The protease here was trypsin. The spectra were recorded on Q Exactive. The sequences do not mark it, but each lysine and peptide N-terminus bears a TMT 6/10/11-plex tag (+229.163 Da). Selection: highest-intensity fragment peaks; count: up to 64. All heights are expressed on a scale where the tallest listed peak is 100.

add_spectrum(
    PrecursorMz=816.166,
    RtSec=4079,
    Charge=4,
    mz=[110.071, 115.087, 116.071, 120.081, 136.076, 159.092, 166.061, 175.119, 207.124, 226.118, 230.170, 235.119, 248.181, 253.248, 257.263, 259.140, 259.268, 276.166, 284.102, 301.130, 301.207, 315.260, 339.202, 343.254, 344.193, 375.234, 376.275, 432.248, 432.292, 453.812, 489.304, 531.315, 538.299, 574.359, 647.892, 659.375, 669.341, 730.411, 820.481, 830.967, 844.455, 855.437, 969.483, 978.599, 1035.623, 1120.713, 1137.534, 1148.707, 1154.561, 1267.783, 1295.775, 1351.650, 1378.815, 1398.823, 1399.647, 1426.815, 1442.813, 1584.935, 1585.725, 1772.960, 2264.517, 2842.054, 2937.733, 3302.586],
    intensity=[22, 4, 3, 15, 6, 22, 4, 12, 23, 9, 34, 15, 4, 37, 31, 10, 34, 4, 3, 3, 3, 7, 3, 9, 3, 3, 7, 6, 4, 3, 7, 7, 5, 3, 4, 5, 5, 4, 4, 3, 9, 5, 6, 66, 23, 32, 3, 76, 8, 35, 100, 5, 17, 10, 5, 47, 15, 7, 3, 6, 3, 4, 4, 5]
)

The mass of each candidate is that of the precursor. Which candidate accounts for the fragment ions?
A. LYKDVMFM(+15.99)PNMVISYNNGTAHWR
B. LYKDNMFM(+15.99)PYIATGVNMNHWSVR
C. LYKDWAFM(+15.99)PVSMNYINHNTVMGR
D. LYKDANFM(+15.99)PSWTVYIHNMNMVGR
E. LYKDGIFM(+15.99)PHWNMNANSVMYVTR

Candidate E, LYKDGIFM(+15.99)PHWNMNANSVMYVTR.

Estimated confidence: 0.90
Alternative assignments: LYKDGIFMPHWNM(+15.99)NANSVMYVTR 0.05
Ion assignments, taking the likeliest candidate:
175.119 y(1)
276.166 y(2)
375.234 y(3)
538.299 y(4)
669.341 y(5)
855.437 y(7)
969.483 y(8)
1154.561 y(10)
1399.647 y(12)
1585.725 y(13)
343.254 b(1)
432.292 b(3)²⁺
978.599 b(4)
1035.623 b(5)
1148.707 b(6)
1295.775 b(7)
1442.813 b(8)
259.140 y(2)-NH3
1137.534 y(10)-NH3
1378.815 b(8)-CH4SO
315.260 a(1)
1120.713 a(6)
1267.783 a(7)
207.124 PH-CO internal
235.119 PH internal
301.130 WN internal
110.071 Imm-H
120.081 Imm-F
136.076 Imm-Y
159.092 Imm-W
230.170 cleaved tag